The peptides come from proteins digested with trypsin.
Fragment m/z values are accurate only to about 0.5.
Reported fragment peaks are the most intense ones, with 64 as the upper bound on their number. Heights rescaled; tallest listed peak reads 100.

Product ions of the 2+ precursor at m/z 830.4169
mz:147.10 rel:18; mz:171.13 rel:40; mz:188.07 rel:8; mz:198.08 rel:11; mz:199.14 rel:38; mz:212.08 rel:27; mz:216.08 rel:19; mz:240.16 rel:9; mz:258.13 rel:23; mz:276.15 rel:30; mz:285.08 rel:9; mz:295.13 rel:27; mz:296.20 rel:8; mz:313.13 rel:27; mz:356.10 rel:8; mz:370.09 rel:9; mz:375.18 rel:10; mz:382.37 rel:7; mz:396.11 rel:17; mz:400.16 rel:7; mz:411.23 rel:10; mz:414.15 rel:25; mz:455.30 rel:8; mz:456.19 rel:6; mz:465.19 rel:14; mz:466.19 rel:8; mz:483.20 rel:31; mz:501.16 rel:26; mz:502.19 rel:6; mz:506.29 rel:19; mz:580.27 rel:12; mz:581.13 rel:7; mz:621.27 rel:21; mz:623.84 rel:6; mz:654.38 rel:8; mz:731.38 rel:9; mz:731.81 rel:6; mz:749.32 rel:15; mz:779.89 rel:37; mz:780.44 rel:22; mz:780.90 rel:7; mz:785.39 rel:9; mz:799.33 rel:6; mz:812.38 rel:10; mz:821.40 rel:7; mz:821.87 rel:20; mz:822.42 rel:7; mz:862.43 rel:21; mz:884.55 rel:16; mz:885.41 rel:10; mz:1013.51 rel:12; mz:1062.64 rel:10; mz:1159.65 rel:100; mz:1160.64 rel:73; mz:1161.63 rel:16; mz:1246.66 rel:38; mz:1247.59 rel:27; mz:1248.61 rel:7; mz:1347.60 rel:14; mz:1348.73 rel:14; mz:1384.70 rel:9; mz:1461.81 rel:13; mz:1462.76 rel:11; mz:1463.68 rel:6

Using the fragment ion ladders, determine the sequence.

Neutral mass 1658.819 Da (precursor m/z 830.4169, 2+).

Starting from water plus a proton (19.018), the y series reads from the C-terminus:
y1 147.10: +128.08 = K/Q
y2 276.15: +129.05 = E
y3 375.18: +99.03 = V
y4 506.29: +131.11 = M
y5 621.27: +114.98 = D
y6 749.32: +128.05 = K/Q
y7 862.43: +113.11 = L/I
y9 1062.64: +200.21 = a gap (could be A + E, or L/I + S, or T + V, in either order)
y10 1159.65: +97.01 = P
y11 1246.66: +87.01 = S
y12 1347.60: +100.94 = T
y13 1461.81: +114.21 = N
Step from the last y ion to MH+: 198.02 = a gap (could be P + T, or V + V, in either order)

b series, read from the N-terminus, starting from a proton (1.007):
b2 199.14: +198.13 = a gap (could be P + T, or V + V, in either order)
b3 313.13: +113.99 = N
b4 414.15: +101.02 = T
b5 501.16: +87.01 = S
b 1384.70: +883.54 = a gap that this step does not resolve
Whole peptide (MH+, less water) minus the last b ion: 257.12 = a gap (could be A + W, or C(+57.02) + P, or E + K/Q, or R + T, in either order)

These steps get as far as <gap 198.13>NTSP<gap 200.21>L(K/Q)DMVE(K/Q), leaving the gaps open. Mass does not tell L from I, so L stands for either.

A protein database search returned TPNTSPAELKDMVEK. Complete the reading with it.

198.13: TP, 198.100 by calculation
200.21: AE, 200.080 by calculation
The whole peptide comes to 1658.819 Da, against 1658.819 measured.

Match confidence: firm
Identified fragments: [(1159.65, "y10+"), (1160.64, "y10+ M+1"), (171.13, "a2+"), (199.14, "b2+"), (1246.66, "y11+"), (779.89, "y14++"), (483.20, "b5-H2O+"), (276.15, "y2+"), (295.13, "b3-H2O+"), (313.13, "b3+"), (1247.59, "y11+ M+1"), (501.16, "b5+"), (414.15, "b4+"), (258.13, "y2-H2O+"), (621.27, "y5+"), (862.43, "y7+"), (506.29, "y4+"), (147.10, "y1+"), (396.11, "b4-H2O+"), (749.32, "y6+"), (1347.60, "y12+"), (1348.73, "y12+ M+1"), (1461.81, "y13+"), (580.27, "b6-H2O+"), (1462.76, "y13+ M+1"), (375.18, "y3+"), (1062.64, "y9+"), (1384.70, "b13+"), (285.08, "a3+"), (821.40, "precursor-H2O++"), (623.84, "y11++"), (731.81, "y13++"), (502.19, "b5+ M+1")]